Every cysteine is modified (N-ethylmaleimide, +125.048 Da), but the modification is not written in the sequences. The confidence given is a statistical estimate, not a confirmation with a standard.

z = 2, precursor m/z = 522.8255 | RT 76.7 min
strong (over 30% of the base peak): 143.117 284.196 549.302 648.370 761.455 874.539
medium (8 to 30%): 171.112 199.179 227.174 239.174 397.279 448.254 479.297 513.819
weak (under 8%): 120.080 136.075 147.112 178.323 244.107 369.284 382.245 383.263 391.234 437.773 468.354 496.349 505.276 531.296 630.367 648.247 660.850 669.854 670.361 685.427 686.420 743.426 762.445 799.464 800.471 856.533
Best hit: GLLLVTGPFK, secure, 99%
PTMs: none
Formula: C51H85N11O12
Calculated mass: 1043.6379 Da
Error: -1.4 ppm
Cleavages seen: 7 of 9
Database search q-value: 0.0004
Specificity: one end was not made by the enzyme
Order not shown by the fragments: G1-L2, P8-F9
Ion assignments: immonium F = 120.080 | a2 = 143.117 | y1 = 147.112 | b2 = 171.112 | internal LL-CO = 199.179 | internal LL = 227.174 | b3 = 284.196 | a4 = 369.284 | y3 = 391.234 | b4 = 397.279 | y8++ = 437.773 | y4 = 448.254 | a5 = 468.354 | b5 = 496.349 | parent-H2O++ = 513.819 | y5-H2O = 531.296 | y5 = 549.302 | y6 = 648.370 | y7 = 761.455 | y8-H2O = 856.533 | y8 = 874.539

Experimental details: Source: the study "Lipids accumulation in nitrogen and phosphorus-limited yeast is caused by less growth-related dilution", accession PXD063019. Organisms in this study: Yarrowia lipolytica and Rhodotorula toruloides. The sample: strain: IFO0880; material: cells; method: label-free data-dependent acquisition, Orbitrap Fusion Lumos. Cleaved with trypsin. Note that fragmentation was by HCD.